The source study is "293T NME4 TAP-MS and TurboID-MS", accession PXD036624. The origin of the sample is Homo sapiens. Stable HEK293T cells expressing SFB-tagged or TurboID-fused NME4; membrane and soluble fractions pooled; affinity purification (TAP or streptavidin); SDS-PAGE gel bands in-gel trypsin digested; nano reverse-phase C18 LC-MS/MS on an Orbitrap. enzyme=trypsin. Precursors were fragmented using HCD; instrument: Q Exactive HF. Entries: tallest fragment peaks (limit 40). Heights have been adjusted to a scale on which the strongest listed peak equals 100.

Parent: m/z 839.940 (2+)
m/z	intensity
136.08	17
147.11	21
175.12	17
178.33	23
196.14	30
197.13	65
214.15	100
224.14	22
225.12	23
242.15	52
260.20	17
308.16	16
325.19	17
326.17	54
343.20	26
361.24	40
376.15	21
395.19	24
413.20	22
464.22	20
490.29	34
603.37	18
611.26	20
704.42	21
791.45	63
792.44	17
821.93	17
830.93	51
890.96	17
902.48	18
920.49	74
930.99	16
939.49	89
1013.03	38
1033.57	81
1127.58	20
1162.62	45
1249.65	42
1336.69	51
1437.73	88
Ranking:
1) QLTSSELESTLETLK (confidence 0.99)
Bond coverage: 13 of 14 | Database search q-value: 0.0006 | Protein: Leucine-rich PPR motif-containing protein, mitochondrial (LRPPRC, P42704) | Protein's organism: Homo sapiens
Ions assigned: 147.11: y1, 214.15: a2, 224.14: b2-H2O, 225.12: b2-NH3, 242.15: b2, 260.20: y2, 325.19: b3-H2O, 326.17: b3-NH3, 343.20: b3, 361.24: y3, 413.20: b4-NH3, 490.29: y4, 603.37: y5, 704.42: y6, 791.45: y7, 830.93: parent-H2O²⁺, 902.48: y8-H2O, 920.49: y8, 1033.57: y9, 1162.62: y10, 1249.65: y11, 1336.69: y12, 1437.73: y13